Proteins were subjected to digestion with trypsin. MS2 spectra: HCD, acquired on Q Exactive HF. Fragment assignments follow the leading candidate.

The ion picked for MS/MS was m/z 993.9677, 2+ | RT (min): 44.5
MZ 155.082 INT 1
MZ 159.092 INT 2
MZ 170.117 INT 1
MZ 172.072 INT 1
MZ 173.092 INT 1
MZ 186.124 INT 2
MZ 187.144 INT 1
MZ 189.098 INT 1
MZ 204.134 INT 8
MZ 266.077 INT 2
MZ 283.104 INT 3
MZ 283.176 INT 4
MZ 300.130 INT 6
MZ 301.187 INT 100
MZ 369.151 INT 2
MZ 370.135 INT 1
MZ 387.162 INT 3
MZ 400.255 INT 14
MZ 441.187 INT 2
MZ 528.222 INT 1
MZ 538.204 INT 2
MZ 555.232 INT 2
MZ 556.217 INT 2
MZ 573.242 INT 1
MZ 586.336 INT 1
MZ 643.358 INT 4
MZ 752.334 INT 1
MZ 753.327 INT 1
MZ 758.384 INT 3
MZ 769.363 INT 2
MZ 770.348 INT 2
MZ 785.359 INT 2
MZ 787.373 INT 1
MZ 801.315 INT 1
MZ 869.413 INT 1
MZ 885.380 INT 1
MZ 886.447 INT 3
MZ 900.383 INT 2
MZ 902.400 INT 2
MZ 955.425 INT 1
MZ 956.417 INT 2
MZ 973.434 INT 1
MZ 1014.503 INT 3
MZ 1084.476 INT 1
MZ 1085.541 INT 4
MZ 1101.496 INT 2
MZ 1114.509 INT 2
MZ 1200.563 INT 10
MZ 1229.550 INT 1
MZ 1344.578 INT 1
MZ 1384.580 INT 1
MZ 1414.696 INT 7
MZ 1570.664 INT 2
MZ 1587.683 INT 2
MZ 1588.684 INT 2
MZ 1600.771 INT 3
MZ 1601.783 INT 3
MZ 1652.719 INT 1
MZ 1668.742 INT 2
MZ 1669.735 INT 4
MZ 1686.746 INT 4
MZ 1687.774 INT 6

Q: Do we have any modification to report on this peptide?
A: Yes, it has hydroxyisobutyrylation on K6.

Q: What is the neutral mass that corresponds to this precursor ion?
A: Result 1985.921 Da; calc: (m/z − 1.00728) × 2.

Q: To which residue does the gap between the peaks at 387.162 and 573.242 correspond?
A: With a residue mass of 186.079, tryptophan (W) matches the gap of 186.080.

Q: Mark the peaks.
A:
204.134,y2 +GK
301.187,y3 +P
400.255,y4 +V
586.336,y5 +W
643.358,y6 +G
758.384,y7 +D
886.447,y8 +Q
1014.503,y9 +Q
1085.541,y10 +A
1200.563,y11 +D
1414.696,y12 +K[+86.0368]
1600.771,y13 +W
172.072,b2 +NG
300.130,b3 +Q
387.162,b4 +S
573.242,b5 +W
787.373,b6 +K[+86.0368]
902.400,b7 +D
973.434,b8 +A
1101.496,b9 +Q
1229.550,b10 +Q
1344.578,b11 +D
1587.683,b13 +GW
1686.746,b14 +V
186.124,y2-H2O
283.176,y3-H2O
869.413,y8-NH3
283.104,b3-NH3
369.151,b4-H2O
370.135,b4-NH3
555.232,b5-H2O
556.217,b5-NH3
769.363,b6-H2O
770.348,b6-NH3
885.380,b7-NH3
955.425,b8-H2O
956.417,b8-NH3
1084.476,b9-NH3
1384.580,b12-NH3
1570.664,b13-NH3
1668.742,b14-H2O
1669.735,b14-NH3
155.082,internal PG
159.092,imm(W)
1588.684,b13 iso1
1601.783,y13 iso1

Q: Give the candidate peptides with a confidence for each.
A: NGQSWK[+86.0368]DAQQDGWVPGK, 90%

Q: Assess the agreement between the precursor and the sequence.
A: m/z calculated: 993.9689. Resulting error: -1.2 ppm.

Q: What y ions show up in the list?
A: y2, y3, y4, y5, y6, y7, y8, y9, y10, y11, y12 and y13.

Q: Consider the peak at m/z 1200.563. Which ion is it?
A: The ion y11 gives the peak at m/z 1200.563; it corresponds to the last 11 residues (DAQQDGWVPGK), charge 1+.